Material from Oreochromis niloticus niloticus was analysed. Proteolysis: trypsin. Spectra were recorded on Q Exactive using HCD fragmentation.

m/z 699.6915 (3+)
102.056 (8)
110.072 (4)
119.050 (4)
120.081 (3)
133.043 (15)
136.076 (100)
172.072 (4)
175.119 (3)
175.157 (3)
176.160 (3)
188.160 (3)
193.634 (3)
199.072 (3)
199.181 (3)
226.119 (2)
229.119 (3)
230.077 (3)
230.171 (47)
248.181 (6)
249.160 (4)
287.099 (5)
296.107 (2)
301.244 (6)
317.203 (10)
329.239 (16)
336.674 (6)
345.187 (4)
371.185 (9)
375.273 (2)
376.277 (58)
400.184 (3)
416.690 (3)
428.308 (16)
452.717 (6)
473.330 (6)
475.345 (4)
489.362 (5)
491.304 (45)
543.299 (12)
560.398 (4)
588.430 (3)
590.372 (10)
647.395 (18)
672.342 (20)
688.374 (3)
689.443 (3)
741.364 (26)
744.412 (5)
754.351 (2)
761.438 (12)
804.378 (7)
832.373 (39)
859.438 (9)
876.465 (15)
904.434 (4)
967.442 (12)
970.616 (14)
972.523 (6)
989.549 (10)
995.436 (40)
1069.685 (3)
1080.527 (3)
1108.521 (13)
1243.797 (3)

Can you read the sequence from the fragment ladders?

For precursor m/z 699.6915 and charge 3+: neutral mass 2096.053 Da.

y-ion series, C-terminus onward, starting at 19.018 (water plus a proton):
y1 376.277: +357.259 = K(+229.16)
y2 491.304: +115.027 = D
y3 590.372: +99.068 = V
y4 647.395: +57.023 = G
y5 761.438: +114.043 = N
y6 876.465: +115.027 = D
y7 989.549: +113.084 = L/I
Difference between MH+ and the last y ion: 1107.51 = an open gap

b ions: N-terminus first, starting mass one proton (1.007):
b1 317.203: +316.196 = S with the terminal +229.16
b3 543.299: +226.096 = possibly E + P
b4 672.342: +129.043 = E
b5 832.373: +160.031 = C(+57.02)
b6 995.436: +163.063 = Y
b7 1108.521: +113.085 = L/I

Combined: (+229.16)-S(226.096 Da)EC(+57.02)YLLDNGVDK(+229.16). These steps give only the mass of each gap. Read L as L or I.

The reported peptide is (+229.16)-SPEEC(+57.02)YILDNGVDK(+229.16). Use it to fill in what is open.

PE weighs 226.095, for the gap of 226.096.
Peptide mass: 2096.050 Da (calculated).

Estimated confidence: 0.99
Peak assignments: 102.06 [Imm-E]; 133.04 [Imm-C(cam)]; 136.08 [Imm-Y]; 172.07 [int(NG)]; 229.12 [int(LD)]; 230.08 [int(DN)]; 230.17 [whole tag]; 287.10 [int(DNG)]; 317.20 [b1]; 376.28 [y1]; 400.18 [int(LDNG)]; 491.30 [y2]; 543.30 [b3]; 590.37 [y3]; 647.40 [y4]; 672.34 [b4]; 744.41 [y5-NH3]; 761.44 [y5]; 804.38 [a5]; 832.37 [b5]; 859.44 [y6-NH3]; 876.47 [y6]; 967.44 [a6]; 972.52 [y7-NH3]; 989.55 [y7]; 995.44 [b6]; 1080.53 [a7]; 1108.52 [b7]